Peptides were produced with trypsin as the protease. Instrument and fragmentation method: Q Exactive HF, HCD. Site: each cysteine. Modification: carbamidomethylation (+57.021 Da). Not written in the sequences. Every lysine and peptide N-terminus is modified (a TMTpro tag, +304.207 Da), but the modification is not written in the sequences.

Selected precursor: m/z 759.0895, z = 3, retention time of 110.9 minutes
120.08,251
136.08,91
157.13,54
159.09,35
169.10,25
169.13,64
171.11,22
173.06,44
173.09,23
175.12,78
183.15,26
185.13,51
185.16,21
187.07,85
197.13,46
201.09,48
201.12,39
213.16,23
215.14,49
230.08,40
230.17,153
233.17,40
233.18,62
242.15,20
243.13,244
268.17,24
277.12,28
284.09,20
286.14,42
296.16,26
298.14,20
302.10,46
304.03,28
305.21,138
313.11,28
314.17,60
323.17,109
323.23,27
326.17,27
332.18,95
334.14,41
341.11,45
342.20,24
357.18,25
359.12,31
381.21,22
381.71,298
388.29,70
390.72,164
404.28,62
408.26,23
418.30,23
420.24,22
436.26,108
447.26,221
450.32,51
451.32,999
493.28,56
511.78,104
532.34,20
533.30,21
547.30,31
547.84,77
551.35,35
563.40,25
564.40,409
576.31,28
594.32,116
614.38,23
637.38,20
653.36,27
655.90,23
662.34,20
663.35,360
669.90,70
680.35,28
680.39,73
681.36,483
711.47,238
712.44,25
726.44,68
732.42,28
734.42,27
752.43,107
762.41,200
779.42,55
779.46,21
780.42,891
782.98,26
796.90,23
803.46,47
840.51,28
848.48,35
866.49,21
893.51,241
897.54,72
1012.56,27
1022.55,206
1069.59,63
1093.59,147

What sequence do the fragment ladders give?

With m/z 759.0895 and charge 3+, the precursor has a neutral mass of 2274.247 Da.

Beginning at water plus a proton (19.018), read the y ions from the C-terminus:
y1 451.32: +432.30 = K(+304.21)
y2 564.40: +113.08 = L/I
y3 711.47: +147.07 = F
y4 840.51: +129.04 = E
y5 897.54: +57.03 = G
y6 1012.56: +115.02 = D
y7 1069.59: +57.03 = G
Spacing between the final y ion and MH+: 1205.66 = an unread stretch

b ions read from the N-terminal end; the starting point is a proton (1.007):
b1 436.26: +435.25 = M with the terminal +304.21
b2 493.28: +57.02 = G
b3 594.32: +101.04 = T
b4 681.36: +87.04 = S
b5 780.42: +99.06 = V
b6 893.51: +113.09 = L/I
b7 1022.55: +129.04 = E
b8 1093.59: +71.04 = A

b 1093.59 plus y 1069.59 differs from the neutral mass plus two protons by 113.08 = L/I

MGTSVLEALGDGEFIK is the matched peptide, and its calculated mass is 2274.243 Da. The mass differences alone cannot distinguish L from I.

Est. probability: 99%
Peak identities: 451.32 y1+; 564.40 y2+; 711.47 y3+; 840.51 y4+; 897.54 y5+; 1012.56 y6+; 1069.59 y7+; 436.26 b1+; 493.28 b2+; 594.32 b3+; 681.36 b4+; 780.42 b5+; 893.51 b6+; 1022.55 b7+; 1093.59 b8+; 576.31 b3-H2O+; 663.35 b4-H2O+; 762.41 b5-H2O+; 408.26 a1+; 653.36 a4+; 752.43 a5+; 157.13 int(AL-CO); 171.11 int(LG); 173.06 int(GD); 173.09 int(EA-CO); 185.13 int(AL); 185.16 int(VL-CO); 187.07 int(GE); 201.09 int(EA); 213.16 int(VL); 215.14 int(LE-CO); 230.08 int(GDG); 242.15 int(ALG); 243.13 int(LE); 277.12 int(EF); 284.09 int(DGE-H2O); 286.14 int(LGD); 296.16 int(LEA-H2O); 302.10 int(DGE); 314.17 int(LEA); 334.14 int(GEF); 342.20 int(VLE); 357.18 int(ALGD); 359.12 int(GDGE); 120.08 F immonium; 305.21 whole tag